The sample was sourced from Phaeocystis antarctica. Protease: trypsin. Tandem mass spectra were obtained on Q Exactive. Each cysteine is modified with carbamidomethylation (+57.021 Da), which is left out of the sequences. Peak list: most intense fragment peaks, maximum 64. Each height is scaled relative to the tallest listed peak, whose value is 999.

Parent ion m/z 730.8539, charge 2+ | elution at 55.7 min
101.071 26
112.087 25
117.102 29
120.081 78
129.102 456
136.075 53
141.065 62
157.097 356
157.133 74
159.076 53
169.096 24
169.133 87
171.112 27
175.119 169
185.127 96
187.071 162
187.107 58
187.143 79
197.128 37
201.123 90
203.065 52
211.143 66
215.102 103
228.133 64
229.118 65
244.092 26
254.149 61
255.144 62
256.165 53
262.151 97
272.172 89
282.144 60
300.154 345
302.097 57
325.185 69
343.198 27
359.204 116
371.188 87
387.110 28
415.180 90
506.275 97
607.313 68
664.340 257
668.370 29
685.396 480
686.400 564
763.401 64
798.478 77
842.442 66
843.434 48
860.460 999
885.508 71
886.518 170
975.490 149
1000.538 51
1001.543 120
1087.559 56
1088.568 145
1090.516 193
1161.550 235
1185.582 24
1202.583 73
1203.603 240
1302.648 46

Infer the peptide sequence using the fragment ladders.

The precursor at m/z 730.8539 with charge 2+ has a neutral mass of 1459.693 Da.

From a start of water plus a proton (19.018), the y ions read from the C-terminal end:
y1 175.119: +156.101 = R
y2 272.172: +97.053 = P
y3 359.204: +87.032 = S
y4 506.275: +147.071 = F
y5 607.313: +101.038 = T
y6 664.340: +57.027 = G
y7 763.401: +99.061 = V
y8 860.460: +97.059 = P
y9 975.490: +115.030 = D
y10 1090.516: +115.026 = D
y11 1161.550: +71.034 = A
The gap from the last y ion to the whole peptide (MH+) is 299.15, which corresponds to possibly L/I + W

For the b series, read from the N-terminus and start from a proton (1.007):
b ion 187.071: +186.064 = possibly W, or A + D, or E + G
b ion 300.154: +113.083 = L/I
b ion 371.188: +71.034 = A

Reading, N- to C-terminus: [186.064]LADDPVGTFSPR (unresolved stretches are given as masses). L is written for L/I.

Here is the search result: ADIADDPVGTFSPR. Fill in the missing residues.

AD weighs 186.064, for the gap of 186.064.
Total: 1459.694 Da calculated, 1459.693 Da from the precursor.

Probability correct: 99%
Matched peaks:
- imm(R-NH3), 112.087
- imm(F), 120.081
- internal-VG-CO, 129.102
- internal-VG, 157.097
- internal-IA-CO, 157.133
- a2, 159.076
- internal-PV-CO, 169.133
- y1, 175.119
- internal-IA, 185.127
- b2, 187.071
- internal-PV, 197.128
- internal-DI-CO, 201.123
- internal-DI, 229.118
- internal-PVG, 254.149
- y2-NH3, 255.144
- y2, 272.172
- b3-H2O, 282.144
- b3, 300.154
- internal-ADD, 302.097
- a4, 343.198
- y3, 359.204
- b4, 371.188
- internal-DIAD, 415.180
- y4, 506.275
- y5, 607.313
- y6, 664.340
- y7, 763.401
- y8-H2O, 842.442
- y8-NH3, 843.434
- y8, 860.460
- y9, 975.490
- y10, 1090.516
- y11, 1161.550